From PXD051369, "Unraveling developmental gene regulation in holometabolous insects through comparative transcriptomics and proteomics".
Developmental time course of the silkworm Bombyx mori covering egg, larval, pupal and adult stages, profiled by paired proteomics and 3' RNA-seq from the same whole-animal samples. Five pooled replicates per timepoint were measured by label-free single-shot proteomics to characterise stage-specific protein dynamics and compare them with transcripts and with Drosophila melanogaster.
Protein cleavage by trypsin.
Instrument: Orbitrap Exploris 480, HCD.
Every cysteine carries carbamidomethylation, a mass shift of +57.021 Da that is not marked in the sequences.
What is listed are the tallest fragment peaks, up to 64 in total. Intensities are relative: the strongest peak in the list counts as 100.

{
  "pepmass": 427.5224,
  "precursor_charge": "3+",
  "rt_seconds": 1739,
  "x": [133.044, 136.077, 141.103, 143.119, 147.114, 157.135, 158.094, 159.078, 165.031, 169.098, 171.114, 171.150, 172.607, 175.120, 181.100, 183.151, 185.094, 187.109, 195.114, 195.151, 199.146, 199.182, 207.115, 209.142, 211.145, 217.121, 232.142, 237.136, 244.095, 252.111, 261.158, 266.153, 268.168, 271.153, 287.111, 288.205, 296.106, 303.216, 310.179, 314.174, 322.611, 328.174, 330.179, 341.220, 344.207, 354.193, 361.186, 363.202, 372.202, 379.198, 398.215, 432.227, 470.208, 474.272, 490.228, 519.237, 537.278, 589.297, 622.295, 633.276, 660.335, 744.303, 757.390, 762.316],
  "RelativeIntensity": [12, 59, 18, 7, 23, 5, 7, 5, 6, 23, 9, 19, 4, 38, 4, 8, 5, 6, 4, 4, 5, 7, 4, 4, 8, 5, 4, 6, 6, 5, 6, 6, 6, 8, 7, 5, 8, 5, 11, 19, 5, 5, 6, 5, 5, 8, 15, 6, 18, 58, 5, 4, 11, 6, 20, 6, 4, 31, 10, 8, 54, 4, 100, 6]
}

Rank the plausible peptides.
RNTM(+15.99)EYCYK, probability 99%

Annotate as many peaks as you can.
{"133.04": "imm C(cam)", "136.08": "imm Y", "147.11": "y1", "271.15": "b2", "310.18": "y2", "344.21": "a3", "354.19": "b3-H2O", "372.20": "b3", "470.21": "y3", "519.24": "b4", "633.28": "y4", "744.30": "y5-H2O", "762.32": "y5"}

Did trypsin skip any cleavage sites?
1, namely after R1.

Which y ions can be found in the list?
y1, y2, y3, y4 and y5.

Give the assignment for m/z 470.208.
Peak at m/z 470.208, assigned y3: the last 3 residues (CYK), charge 1+.

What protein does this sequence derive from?
Low molecular mass lipoprotein PBMHPC-21 (P09337), residues 78 to 86 (shared; other genes: 7).